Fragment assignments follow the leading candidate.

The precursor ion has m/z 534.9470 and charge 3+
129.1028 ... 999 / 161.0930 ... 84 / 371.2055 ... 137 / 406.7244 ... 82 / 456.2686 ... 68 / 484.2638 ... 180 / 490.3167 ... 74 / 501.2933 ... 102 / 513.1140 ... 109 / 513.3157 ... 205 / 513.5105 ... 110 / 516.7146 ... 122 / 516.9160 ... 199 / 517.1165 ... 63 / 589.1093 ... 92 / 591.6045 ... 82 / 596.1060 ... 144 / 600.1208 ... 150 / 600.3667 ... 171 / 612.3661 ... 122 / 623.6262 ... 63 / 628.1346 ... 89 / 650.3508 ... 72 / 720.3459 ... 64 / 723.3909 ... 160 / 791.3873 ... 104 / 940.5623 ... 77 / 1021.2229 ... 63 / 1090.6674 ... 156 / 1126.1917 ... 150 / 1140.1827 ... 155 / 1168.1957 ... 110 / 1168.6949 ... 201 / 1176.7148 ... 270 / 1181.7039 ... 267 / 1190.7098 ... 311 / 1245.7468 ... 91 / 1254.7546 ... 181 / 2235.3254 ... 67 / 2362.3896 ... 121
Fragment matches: b(7)²⁺ = 371.2055, b(8)²⁺ = 406.7244, a(5) = 456.2686, b(5) = 484.2638, b(6) = 612.3661, b(14)²⁺ = 650.3508, y(8) = 720.3459, b(7)-H2O = 723.3909, y(9) = 791.3873
Candidates:
  QRGAAKEAAGKSSGPTS, 90%
Mods: none
Calculated monoisotopic mass: 1601.8121 Da
Explained intensity: 16%
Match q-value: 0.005
Protein's organism: Homo sapiens
Measured neutral mass: 1601.819 Da

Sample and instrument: This one is from Homo sapiens. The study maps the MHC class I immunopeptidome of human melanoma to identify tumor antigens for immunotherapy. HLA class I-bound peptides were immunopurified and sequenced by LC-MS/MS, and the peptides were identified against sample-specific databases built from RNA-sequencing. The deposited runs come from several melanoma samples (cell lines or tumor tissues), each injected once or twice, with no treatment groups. Conditions of this sample: extract: MHC class I immunoprecipitated peptides. Prep note: protease digestion skipped. Acquisition instrument: orbitrap.